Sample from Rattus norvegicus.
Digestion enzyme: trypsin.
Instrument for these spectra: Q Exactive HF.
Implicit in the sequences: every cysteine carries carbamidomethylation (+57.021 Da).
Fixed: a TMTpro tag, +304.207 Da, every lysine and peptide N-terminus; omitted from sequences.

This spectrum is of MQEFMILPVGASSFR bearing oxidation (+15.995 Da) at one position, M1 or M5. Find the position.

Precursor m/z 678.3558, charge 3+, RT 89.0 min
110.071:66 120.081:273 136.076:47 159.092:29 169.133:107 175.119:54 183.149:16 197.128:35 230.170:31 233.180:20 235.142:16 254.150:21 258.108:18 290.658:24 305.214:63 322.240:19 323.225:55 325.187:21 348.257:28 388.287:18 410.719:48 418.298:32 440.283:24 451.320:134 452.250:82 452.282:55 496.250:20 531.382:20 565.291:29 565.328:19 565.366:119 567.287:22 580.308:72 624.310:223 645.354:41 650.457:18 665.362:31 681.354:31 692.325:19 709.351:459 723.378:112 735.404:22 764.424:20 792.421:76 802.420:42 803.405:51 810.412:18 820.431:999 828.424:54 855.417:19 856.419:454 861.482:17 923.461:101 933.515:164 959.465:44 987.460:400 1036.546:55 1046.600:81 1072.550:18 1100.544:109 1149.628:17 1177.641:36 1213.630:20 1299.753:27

The observation of b1 at 452.250, b3 at 709.351 and b4 at 856.419 is consistent with M1 and inconsistent with M5. It sits on M1: M[+15.9949]QEFMILPVGASSFR.

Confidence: very high
Peak assignments: 820.431 is y8 | 709.351 is b3 | 856.419 is b4 | 987.460 is b5 | 120.081 is imm F | 624.310 is y6 | 933.515 is y9 | 723.378 is y7 | 1100.544 is b6 | 169.133 is PV-28 internal | 923.461 is b5-64 | 452.250 is b1 | 1046.600 is y10 | 792.421 is b4-64 | 580.308 is b2 | 305.214 is cleaved tag | 1036.546 is b6-64 | 175.119 is y1 | 828.424 is a4 | 803.405 is y8-17 | 410.719 is y8^2 | 959.465 is a5 | 802.420 is y8-18 | 645.354 is b3-64 | 1177.641 is y11 | 197.128 is PV internal | 681.354 is a3 | 567.287 is y5 | 325.187 is PVGA internal | 254.150 is PVG internal | 496.250 is y4 | 1213.630 is b7 | 692.325 is b3-17 | 258.108 is QE internal | 1072.550 is a6 | 1149.628 is b7-64